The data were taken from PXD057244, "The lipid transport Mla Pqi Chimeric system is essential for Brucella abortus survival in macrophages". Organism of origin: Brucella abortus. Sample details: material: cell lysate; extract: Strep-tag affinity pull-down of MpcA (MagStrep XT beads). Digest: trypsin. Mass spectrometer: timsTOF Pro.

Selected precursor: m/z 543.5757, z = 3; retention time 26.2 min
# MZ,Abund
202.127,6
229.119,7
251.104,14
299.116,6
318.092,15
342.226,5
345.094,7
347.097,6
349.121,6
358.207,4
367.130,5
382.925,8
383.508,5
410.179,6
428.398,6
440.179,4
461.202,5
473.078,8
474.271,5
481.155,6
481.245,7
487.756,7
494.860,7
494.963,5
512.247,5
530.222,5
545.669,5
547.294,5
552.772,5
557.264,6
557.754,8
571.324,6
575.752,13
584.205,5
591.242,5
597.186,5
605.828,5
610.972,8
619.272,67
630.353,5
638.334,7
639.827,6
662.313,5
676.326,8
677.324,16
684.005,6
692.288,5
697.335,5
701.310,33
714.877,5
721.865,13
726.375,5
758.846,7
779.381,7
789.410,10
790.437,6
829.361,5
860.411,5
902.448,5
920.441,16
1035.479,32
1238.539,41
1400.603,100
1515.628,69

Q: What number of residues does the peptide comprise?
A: A total of 13 residues.

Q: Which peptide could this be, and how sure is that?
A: LDYSDDMLEREDK 0.99

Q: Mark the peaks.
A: {"676.326": "y5", "789.410": "y6", "920.441": "y7", "1035.479": "y8", "575.752": "y9^2", "619.272": "y10^2", "1400.603": "y11", "1515.628": "y12", "229.119": "b2", "1238.539": "b10", "902.448": "y7-H2O", "692.288": "y11-NH3^2", "461.202": "b4-H2O", "251.104": "internal-YS", "318.092": "internal-SDD", "481.155": "internal-DYSD", "530.222": "internal-ERED"}